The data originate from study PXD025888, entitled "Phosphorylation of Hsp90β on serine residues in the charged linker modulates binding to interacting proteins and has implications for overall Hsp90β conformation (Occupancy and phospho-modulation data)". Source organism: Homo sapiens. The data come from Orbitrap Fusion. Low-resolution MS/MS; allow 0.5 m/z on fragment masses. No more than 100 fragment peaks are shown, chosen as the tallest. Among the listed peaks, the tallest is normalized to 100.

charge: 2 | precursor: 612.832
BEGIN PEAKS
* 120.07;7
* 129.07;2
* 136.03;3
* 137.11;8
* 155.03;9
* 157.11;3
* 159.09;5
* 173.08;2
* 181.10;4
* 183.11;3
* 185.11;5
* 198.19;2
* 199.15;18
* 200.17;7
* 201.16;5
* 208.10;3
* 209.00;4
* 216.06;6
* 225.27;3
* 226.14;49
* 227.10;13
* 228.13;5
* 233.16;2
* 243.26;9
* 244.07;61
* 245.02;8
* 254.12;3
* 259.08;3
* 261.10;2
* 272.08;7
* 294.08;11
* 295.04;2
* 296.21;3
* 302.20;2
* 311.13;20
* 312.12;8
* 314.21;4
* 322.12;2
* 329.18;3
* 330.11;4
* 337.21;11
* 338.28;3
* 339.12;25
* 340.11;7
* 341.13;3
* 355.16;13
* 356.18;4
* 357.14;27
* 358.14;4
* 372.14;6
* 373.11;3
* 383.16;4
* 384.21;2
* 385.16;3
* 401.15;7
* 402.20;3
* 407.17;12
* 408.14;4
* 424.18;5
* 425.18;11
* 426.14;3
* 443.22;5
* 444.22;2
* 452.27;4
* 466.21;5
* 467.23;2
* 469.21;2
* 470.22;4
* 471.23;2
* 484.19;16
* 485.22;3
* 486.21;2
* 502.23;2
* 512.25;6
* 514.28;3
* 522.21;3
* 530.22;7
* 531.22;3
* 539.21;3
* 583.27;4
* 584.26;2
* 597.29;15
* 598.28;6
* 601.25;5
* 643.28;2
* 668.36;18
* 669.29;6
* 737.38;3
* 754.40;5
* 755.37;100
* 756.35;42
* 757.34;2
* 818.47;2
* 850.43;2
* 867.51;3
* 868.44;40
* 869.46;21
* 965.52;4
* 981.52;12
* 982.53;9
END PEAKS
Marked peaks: y1 155.03, y2 226.14, y3 355.16, y4 484.19, y5 597.29, y6 668.36, y7 755.37, y8 868.44, y9 981.52, b2 244.07, b3 357.14, b4 470.22, y1-H2O 137.11, y2-H2O 208.10, y3-H2O 337.21, y4-H2O 466.21, y7-H2O 737.38, y8-H2O 850.43, b3-H2O 339.12, b4-H2O 452.27, b5-H2O 539.21, a2 216.06, a3 329.18, y3 13C 356.18, b3 13C 358.14, y4 13C 485.22, y5 13C 598.28, y6 13C 669.29, y7 13C 756.35, y8 13C 869.46, y9 13C 982.53
First choice: ENLISALEEAK[Label:13C(6)15N(2)]
Probability correct: 99%
PTMs: a heavy SILAC label on K11; Elemental formula: C46[13C]6H89N11[15N]2O20; Matched intensity: 62%; Bond coverage: 9 of 10; Protein: Trifunctional purine biosynthetic protein adenosine-3 (GART, P22102); Protein positions: 394-404; Neutral mass: 1223.649 Da